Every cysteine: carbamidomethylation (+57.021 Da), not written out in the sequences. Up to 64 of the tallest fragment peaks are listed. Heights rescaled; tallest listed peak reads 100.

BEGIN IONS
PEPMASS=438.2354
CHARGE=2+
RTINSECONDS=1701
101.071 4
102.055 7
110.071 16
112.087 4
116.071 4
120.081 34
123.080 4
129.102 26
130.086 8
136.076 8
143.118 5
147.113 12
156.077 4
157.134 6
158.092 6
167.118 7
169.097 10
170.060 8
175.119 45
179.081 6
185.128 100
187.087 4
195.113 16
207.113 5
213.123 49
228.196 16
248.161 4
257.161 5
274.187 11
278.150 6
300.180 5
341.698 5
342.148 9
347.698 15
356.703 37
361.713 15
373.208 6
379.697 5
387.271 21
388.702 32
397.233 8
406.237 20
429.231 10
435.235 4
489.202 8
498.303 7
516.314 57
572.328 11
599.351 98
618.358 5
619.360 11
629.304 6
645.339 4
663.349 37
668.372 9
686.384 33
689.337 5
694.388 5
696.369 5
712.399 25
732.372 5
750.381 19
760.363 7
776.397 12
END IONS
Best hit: (+26.02)-VSM(+15.99)ELVR - medium, 80%
Matched peaks: 175.12 is y1, 274.19 is y2, 387.27 is y3, 516.31 is y4, 663.35 is y5, 750.38 is y6, 213.12 is b2, 489.20 is b4, 158.09 is y1-NH3, 257.16 is y2-NH3, 498.30 is y4-H2O, 599.35 is y5-CH4SO, 645.34 is y5-H2O, 686.38 is y6-CH4SO, 732.37 is y6-H2O, 195.11 is b2-H2O, 342.15 is b3-H2O, 185.13 is a2, 406.24 is prec-CH4SO++, 429.23 is prec-H2O++, 102.06 is immonium E, 112.09 is immonium R-NH3

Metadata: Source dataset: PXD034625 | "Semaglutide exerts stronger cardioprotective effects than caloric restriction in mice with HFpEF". The sample under study is from Mus musculus. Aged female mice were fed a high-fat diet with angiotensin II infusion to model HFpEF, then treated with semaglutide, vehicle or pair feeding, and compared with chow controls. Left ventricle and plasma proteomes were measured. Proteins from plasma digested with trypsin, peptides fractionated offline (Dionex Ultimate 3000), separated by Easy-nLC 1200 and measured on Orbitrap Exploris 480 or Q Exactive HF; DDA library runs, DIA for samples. Sample conditions: material: blood plasma. Digestion of the proteins employed trypsin. Fragmentation | HCD.